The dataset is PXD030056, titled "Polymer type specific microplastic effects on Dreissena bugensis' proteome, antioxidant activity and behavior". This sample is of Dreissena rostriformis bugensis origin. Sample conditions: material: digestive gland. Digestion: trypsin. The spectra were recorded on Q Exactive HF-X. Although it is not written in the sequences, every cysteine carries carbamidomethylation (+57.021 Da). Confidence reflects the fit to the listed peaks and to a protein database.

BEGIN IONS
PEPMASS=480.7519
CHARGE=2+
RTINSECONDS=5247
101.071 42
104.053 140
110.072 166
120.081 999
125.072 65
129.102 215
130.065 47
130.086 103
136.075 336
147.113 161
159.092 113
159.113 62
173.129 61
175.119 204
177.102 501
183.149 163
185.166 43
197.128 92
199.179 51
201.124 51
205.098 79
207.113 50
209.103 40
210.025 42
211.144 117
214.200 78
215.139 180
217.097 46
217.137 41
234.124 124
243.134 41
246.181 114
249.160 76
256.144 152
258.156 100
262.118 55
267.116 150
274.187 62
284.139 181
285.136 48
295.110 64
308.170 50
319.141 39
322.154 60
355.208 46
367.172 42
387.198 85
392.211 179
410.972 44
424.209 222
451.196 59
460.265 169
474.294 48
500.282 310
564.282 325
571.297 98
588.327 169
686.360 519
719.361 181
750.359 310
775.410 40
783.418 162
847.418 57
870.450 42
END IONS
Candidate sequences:
1. LPWLEM(+15.99)R, secure
Chemical formula: C44H69N11O11S | Mass error: -0.7 ppm | Intensity explained: 36% | Cleavages seen: 6 of 6 | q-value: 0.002 | From protein: Clathrin heavy chain (DPMN_010657, A0A9D4N2J7) | Measured neutral mass: 959.489 Da | Order taken from the database: none
Ions assigned: 104.053 -> Imm-M, 159.092 -> Imm-W, 175.119 -> y1, 183.149 -> a2, 211.144 -> b2, 258.156 -> y2-CH4SO, 322.154 -> y2, 367.172 -> y5-NH3 2+, 387.198 -> y3-CH4SO, 392.211 -> y6-CH4SO 2+, 424.209 -> y6 2+, 451.196 -> y3, 500.282 -> y4-CH4SO, 564.282 -> y4, 686.360 -> y5-CH4SO, 750.359 -> y5, 783.418 -> y6-CH4SO, 847.418 -> y6